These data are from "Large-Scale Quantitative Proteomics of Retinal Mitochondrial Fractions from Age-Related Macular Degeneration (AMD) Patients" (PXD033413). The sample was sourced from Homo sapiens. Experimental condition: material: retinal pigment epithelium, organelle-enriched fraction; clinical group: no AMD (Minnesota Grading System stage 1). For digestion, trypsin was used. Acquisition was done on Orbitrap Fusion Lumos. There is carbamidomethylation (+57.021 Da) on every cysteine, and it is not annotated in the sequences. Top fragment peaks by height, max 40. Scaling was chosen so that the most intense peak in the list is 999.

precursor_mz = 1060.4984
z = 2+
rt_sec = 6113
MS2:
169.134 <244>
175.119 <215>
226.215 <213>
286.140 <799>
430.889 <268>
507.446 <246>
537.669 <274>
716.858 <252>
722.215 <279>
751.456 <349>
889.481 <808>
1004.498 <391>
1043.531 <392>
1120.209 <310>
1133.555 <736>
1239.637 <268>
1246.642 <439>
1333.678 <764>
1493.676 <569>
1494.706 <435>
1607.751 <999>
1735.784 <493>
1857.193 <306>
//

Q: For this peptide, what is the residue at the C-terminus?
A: Arginine, R.

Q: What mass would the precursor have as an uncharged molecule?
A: 2118.982 Da; that is (m/z − 1.00728) times 2.

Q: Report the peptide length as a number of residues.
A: 18 residues in total.

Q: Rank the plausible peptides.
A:
* GDIVQNCSLEDSQIEKER (confidence 0.99)

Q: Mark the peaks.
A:
- y1+ +R, 175.119
- y7+, 889.481
- y8+ +D, 1004.498
- y9+ +E, 1133.555
- y10+ +L, 1246.642
- y11+ +S, 1333.678
- y12+ +C, 1493.676
- y13+ +N, 1607.751
- y14+ +Q, 1735.784
- b3+ +GDI, 286.140

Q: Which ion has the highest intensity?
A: The ion at m/z 1607.751 is y13+, corresponding to the last 13 residues (NCSLEDSQIEKER), charge 1+.